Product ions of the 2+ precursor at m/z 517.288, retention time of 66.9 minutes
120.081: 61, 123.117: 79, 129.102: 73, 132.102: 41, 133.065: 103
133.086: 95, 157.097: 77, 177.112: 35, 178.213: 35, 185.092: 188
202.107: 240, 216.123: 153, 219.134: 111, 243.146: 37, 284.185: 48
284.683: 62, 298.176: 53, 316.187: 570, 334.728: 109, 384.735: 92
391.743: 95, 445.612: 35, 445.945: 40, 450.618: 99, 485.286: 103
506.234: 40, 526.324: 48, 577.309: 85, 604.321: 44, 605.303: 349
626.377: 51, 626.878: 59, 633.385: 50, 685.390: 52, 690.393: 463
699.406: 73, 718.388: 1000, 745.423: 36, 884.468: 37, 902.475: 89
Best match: GREYVIPSL
Estimated probability: 99%
Other possibilities: -
Chemical formula: C47H76N12O14
Intensity explained: 61%
Source protein: Protein FAM8A1 (FAM8A1, Q9UBU6)
Protein's organism: Homo sapiens
Precursor neutral mass: 1032.561 Da
Marked peaks: {"b6": 718.388, "y3": 316.187, "a6": 690.393, "b5": 605.303, "int PS": 185.092, "y2": 219.134, "b8": 902.475, "a5": 577.309, "int PS-CO": 157.097, "y3-H2O": 298.176, "y1": 132.102, "b4": 506.234, "b8-H2O": 884.468}

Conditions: Biological source: Homo sapiens. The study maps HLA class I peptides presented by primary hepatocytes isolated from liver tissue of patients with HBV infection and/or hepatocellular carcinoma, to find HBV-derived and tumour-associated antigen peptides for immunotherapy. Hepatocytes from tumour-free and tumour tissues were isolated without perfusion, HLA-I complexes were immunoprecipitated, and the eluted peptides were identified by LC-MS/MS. Sample details: extract: HLA-I bound peptides (immunoprecipitation). The workflow contained no protease digestion step. Precursors were fragmented using HCD; instrument: Orbitrap Fusion Lumos.